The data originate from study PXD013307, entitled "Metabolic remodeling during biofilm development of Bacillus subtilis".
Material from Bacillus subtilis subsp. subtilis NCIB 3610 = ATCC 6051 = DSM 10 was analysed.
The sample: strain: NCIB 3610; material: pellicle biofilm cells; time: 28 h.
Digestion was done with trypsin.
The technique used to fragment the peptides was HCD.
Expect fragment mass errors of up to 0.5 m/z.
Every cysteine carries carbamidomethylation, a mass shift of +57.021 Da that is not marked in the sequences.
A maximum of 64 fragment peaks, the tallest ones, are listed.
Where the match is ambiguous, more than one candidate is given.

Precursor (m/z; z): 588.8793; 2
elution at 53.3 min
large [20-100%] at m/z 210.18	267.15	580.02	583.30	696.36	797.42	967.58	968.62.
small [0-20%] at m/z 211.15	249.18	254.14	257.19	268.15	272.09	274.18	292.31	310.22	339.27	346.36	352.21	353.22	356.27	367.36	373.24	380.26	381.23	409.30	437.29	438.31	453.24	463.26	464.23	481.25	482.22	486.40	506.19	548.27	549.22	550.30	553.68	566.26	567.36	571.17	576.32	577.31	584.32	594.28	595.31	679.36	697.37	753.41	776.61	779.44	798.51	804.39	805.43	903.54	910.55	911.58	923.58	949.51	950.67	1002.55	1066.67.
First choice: no peptide assigned